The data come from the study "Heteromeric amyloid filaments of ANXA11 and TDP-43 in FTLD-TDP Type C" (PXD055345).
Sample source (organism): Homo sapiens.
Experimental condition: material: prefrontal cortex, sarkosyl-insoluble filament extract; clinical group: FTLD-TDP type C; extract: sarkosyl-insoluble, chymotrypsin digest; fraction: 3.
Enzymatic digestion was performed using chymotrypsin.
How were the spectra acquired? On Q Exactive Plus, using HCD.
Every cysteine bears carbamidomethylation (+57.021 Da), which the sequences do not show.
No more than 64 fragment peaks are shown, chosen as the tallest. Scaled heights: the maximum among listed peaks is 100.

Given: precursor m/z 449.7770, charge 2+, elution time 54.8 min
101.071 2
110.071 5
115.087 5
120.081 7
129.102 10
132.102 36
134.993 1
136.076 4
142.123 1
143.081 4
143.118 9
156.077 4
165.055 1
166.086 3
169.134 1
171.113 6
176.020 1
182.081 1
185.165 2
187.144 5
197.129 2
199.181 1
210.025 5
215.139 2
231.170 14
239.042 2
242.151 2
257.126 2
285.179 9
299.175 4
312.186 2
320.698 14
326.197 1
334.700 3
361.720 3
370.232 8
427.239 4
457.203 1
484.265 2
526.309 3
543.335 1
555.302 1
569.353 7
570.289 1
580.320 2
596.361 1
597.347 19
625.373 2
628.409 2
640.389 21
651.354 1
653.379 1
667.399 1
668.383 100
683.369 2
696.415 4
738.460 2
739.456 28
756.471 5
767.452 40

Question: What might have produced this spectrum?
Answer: AAQRGLAVL (99%)

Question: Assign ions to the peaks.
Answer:
101.071,imm Q
115.087,a2
132.102,y1
143.081,b2
143.118,internal GL-28
171.113,internal GL
231.170,y2
242.151,internal GLA
299.175,b6^2
427.239,b4
484.265,b5
569.353,a6
580.320,b6-17
597.347,b6
628.409,y6
640.389,a7
651.354,b7-17
668.383,b7
739.456,a8
756.471,y7
767.452,b8

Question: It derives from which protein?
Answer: 1-acyl-sn-glycerol-3-phosphate acyltransferase epsilon (AGPAT5, Q9NUQ2), residues 192 to 200.